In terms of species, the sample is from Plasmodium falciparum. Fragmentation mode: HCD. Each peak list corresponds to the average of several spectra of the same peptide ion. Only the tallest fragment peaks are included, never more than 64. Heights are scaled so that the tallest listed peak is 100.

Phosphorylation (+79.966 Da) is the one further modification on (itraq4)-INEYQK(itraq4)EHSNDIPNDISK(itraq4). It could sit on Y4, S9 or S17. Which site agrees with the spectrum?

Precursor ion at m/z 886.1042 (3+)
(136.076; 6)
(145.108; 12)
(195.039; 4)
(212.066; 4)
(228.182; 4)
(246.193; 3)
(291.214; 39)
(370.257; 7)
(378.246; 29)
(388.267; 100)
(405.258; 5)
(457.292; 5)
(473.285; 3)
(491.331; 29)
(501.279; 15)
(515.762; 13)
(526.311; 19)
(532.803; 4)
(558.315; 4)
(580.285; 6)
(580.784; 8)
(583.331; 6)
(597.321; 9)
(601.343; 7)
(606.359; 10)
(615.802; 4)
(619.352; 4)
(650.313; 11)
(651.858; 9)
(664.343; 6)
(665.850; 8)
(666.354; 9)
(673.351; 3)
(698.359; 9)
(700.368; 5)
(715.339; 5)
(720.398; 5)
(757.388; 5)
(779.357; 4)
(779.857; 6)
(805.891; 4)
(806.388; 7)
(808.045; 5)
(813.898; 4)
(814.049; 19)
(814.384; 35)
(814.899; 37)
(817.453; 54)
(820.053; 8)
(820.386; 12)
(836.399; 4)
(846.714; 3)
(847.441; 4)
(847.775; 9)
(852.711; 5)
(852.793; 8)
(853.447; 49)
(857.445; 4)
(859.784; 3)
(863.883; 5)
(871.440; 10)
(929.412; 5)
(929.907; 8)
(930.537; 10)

ion(s): b7^2 at 597.321, b4 at 664.343 and b8^2 at 665.850 | fits: S9 | does not fit: Y4. A fit to y2 at 378.246, y3 at 491.331 and y6 at 817.453 is obtained with S9 and not with S17. Result: site S9, (itraq4)-INEYQK(itraq4)EHS(ph)NDIPNDISK(itraq4).

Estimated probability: 0.99
Peak annotations: 136.076 [imm Y], 145.108 [intact tag], 291.214 [y1], 378.246 [y2], 473.285 [a3], 491.331 [y3], 501.279 [b3], 532.803 [b6^2], 597.321 [b7^2], 606.359 [y4], 664.343 [b4], 665.850 [b8^2], 666.354 [b8^2 isotope], 700.368 [b9-98^2], 720.398 [y5], 757.388 [b10-98^2], 814.899 [b11-98^2], 817.453 [y6], 853.447 [precursor-98^3], 863.883 [b11^2], 871.440 [b12-98^2], 930.537 [y7]